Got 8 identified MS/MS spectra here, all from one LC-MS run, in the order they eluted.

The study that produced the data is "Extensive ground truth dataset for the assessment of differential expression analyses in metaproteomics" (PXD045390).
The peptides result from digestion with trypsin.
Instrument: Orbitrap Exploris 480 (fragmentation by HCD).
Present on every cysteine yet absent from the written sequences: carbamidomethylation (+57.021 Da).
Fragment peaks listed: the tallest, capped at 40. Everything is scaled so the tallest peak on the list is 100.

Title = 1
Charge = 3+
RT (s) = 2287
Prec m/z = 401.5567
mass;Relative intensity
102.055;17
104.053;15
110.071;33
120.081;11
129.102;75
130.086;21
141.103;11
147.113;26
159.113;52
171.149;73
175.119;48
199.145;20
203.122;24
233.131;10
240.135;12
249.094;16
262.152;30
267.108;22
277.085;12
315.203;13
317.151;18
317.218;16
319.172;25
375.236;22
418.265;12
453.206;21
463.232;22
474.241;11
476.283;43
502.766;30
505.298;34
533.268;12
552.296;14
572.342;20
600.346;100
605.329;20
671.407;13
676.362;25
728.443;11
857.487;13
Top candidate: VVM[Oxidation]EKPAISGR, 0.99
Modifications: oxidation on M3; Molecular formula: C51H91N15O16S
Peaks accounted for:
- y(6), 600.346
- a(2), 171.149
- y(1), 175.119
- y(9)²⁺, 502.766
- y(3), 319.172
- b(2), 199.145
- Imm-E, 102.055
- Imm-M, 104.053
- y(10)²⁺, 552.296
- y(8), 857.487
- y(7), 728.443
Likely interfering peptide: M[Oxidation]IEHAETLSR, charge 3, m/z 401.53; its peaks: y(2) 262.152, y(3) 375.236, y(4) 476.283, y(5) 605.329, y(6) 676.362

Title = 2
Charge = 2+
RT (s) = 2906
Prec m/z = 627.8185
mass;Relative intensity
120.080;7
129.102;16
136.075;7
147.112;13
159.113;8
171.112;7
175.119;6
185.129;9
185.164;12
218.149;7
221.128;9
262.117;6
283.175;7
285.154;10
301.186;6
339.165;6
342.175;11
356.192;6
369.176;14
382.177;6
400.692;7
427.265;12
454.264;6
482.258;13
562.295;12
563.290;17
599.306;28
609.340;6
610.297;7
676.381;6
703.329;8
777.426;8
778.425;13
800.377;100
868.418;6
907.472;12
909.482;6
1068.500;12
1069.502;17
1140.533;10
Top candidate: VANGLPPASDDAK, 0.99
Modifications: none; Molecular formula: C53H87N15O20
Peaks accounted for:
- y(8), 800.377
- y(1)-H2O, 129.102
- y(1), 147.112
- b(4), 342.175
- b(3), 285.154
- y(7), 703.329
- y(2), 218.149
- b(2), 171.112
- y(8)²⁺, 400.692
- int ANGL, 356.192

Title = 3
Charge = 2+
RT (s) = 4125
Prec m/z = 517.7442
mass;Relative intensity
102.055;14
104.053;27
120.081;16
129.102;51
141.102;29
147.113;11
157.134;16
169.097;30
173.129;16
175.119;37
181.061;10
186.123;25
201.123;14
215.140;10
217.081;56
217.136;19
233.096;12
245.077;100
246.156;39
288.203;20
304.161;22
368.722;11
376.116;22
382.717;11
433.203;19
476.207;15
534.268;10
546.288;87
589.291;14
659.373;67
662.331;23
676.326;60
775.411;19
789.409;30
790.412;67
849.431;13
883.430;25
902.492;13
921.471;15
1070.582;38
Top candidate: DEMILEER, 0.99
Modifications: none; Molecular formula: C42H71N11O17S
Peaks accounted for:
- b(2), 245.077
- y(4), 546.288
- y(5), 659.373
- y(6), 790.412
- a(2), 217.081
- y(1), 175.119
- Imm-M, 104.053
- y(2), 304.161
- b(3), 376.116
- y(3), 433.203
- Imm-E, 102.055

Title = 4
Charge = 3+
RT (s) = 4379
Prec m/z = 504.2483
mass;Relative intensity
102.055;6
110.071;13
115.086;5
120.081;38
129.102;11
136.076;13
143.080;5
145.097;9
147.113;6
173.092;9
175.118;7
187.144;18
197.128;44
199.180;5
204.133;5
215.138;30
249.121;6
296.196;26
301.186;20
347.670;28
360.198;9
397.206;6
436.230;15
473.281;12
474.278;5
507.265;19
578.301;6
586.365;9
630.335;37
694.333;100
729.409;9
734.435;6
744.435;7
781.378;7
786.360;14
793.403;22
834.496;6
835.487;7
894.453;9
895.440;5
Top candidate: KNEEVADFAAGFGR, 0.90
Modifications: none; Molecular formula: C66H99N19O22
Peaks accounted for:
- Imm-F, 120.081
- y(5), 507.265
- y(4), 436.230
- b(7), 786.360
- y(1), 175.118
- y(6), 578.301
- Imm-E, 102.055

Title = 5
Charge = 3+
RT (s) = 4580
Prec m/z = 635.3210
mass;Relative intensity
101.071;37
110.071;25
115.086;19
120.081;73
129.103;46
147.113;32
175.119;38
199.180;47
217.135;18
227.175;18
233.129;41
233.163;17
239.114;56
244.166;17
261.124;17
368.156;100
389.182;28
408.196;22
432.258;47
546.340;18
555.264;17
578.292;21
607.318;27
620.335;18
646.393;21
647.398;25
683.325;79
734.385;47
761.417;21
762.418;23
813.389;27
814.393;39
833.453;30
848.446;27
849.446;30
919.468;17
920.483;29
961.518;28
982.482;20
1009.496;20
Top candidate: GHNVFQPYQVNAALM[Oxidation]AK, 0.99
Modifications: oxidation on M15; Molecular formula: C85H130N24O24S
Peaks accounted for:
- b(6), 683.325
- Imm-F, 120.081
- y(7), 734.385
- y(1)-H2O, 129.103
- Imm-Q, 101.071
- y(1), 147.113
- y(8), 833.453
- int QPY, 389.182
- y(9), 961.518
- Imm-H, 110.071
- b(4), 408.196
- y(6), 620.335
- b(5), 555.264
Likely interfering peptide: LGATHAFDPAASDTIASVR, charge 3, m/z 633.99; its peaks: y(1) 175.119, y(4) 432.258, y(7) 761.417, b(8) 813.389, y(8) 848.446

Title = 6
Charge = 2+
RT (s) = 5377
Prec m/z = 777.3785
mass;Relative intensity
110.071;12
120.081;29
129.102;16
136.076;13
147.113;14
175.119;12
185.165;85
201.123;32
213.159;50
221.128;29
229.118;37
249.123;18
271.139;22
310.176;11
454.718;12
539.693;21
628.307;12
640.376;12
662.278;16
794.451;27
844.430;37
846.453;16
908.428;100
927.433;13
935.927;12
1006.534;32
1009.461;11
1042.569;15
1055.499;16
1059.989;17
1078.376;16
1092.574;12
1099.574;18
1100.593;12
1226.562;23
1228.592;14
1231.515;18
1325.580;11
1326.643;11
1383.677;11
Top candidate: EVVGNFPGM[Oxidation]TFSPR, 0.90
Modifications: oxidation on M9; Molecular formula: C69H104N18O21S
Peaks accounted for:
- y(8), 908.428
- y(8)-CH4SO, 844.430
- b(2), 229.118
- a(2), 201.123
- Imm-F, 120.081
- y(11), 1226.562
- int VGN, 271.139
- y(9), 1055.499
- y(8)²⁺, 454.718
- b(6)-H2O, 628.307
- y(1), 175.119
- b(3)-H2O, 310.176

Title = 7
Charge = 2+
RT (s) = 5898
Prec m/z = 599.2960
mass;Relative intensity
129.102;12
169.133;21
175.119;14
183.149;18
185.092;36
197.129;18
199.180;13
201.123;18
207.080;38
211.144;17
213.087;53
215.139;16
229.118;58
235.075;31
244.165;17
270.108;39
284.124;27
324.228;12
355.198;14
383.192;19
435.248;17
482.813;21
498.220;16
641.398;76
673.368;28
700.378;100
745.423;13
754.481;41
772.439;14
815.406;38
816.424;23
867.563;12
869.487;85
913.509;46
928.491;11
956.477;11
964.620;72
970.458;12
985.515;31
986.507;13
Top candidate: DPGLDPEWIR, 0.99
Modifications: none; Molecular formula: C54H80N14O17
Peaks accounted for:
- y(5), 700.378
- b(2), 213.087
- b(3), 270.108
- y(6), 815.406
- a(2), 185.092
- y(8), 985.515
- b(4), 383.192
- b(5), 498.220
- y(1), 175.119
- a(4), 355.198
- y(7), 928.491
Likely interfering peptide: M[Oxidation]SPILPLIGGGK, charge 2, m/z 599.85; its peaks: b(2) 235.075, y(7) 641.398, y(8) 754.481, y(9) 867.563, y(10) 964.620

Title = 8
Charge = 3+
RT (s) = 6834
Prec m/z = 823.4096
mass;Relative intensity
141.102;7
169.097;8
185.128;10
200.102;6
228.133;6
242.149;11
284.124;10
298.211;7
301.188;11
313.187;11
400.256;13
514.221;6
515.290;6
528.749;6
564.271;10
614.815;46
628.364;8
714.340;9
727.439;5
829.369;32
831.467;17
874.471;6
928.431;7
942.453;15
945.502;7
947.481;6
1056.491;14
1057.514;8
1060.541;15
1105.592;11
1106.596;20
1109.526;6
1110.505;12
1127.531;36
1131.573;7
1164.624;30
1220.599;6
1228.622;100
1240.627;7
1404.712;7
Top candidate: AGAANETVDINAIPADAM[Oxidation]VLDVGPK, 0.90
Modifications: oxidation on M18; Molecular formula: C105H174N28O38S
Peaks accounted for:
- y(12), 1228.622
- y(12)²⁺, 614.815
- b(12), 1127.531
- b(9), 829.369
- y(12)-CH4SO, 1164.624
- b(10), 942.453
- y(10), 1060.541
- b(11), 1056.491
- y(4), 400.256
- b(12)-NH3, 1110.505
- y(3), 301.188
- int PAD, 284.124
- int AI, 185.128
- b(8), 714.340
- int PA, 169.097
- y(6), 628.364
- y(9), 945.502
- int PA-CO, 141.102
- b(13), 1240.627
- y(11), 1131.573
- y(5), 515.290
- b(6), 514.221
- y(8), 874.471
- b(3), 200.102
- int IN, 228.133
- b(12)-H2O, 1109.526
- y(7), 727.439